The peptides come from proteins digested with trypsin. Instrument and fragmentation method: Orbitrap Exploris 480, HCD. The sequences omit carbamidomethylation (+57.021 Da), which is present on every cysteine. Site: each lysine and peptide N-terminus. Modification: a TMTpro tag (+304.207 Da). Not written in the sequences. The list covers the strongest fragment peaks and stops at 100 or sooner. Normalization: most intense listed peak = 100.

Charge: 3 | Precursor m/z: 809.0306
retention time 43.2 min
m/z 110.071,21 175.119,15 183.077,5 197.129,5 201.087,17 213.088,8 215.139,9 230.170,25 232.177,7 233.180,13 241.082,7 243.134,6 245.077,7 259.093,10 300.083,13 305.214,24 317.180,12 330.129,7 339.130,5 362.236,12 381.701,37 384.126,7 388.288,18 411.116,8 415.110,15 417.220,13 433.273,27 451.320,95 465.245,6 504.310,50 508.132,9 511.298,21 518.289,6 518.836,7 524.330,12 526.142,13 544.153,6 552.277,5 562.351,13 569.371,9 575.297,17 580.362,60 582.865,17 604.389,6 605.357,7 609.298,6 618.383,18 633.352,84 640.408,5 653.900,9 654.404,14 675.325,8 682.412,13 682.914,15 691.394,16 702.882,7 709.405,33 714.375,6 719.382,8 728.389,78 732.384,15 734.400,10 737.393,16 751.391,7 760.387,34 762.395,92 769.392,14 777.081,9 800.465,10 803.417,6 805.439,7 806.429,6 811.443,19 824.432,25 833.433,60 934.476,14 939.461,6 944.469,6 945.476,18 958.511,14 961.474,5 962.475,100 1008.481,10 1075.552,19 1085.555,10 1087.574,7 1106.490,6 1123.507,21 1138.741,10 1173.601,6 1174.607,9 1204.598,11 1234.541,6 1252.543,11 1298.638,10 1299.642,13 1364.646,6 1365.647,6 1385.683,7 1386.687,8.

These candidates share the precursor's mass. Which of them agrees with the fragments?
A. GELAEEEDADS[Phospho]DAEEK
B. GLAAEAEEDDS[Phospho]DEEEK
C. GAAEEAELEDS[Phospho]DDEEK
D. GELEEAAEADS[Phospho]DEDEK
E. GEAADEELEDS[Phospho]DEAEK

C

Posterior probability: 99%
Annotated peaks:
internal AE-H2O: 183.077
internal AE: 201.087
internal EL-CO: 215.139
internal EE-H2O: 241.082
internal EL: 243.134
internal ED: 245.077
internal EE: 259.093
intact tag: 305.214
internal AEE: 330.129
b1: 362.236
b2: 433.273
y1: 451.320
b3: 504.310
y2-H2O: 562.351
y2: 580.362
a4: 605.357
b4: 633.352
y3-H2O: 691.394
y3: 709.405
a5: 734.400
b5: 762.395
a6: 805.439
y4-H2O: 806.429
y4: 824.432
b6: 833.433
a7: 934.476
y5: 939.461
b7-H2O: 944.469
b7: 962.475
y6-H3PO4: 1008.481
b8: 1075.552
y7-H3PO4: 1123.507
b9: 1204.598
y8-H3PO4: 1252.543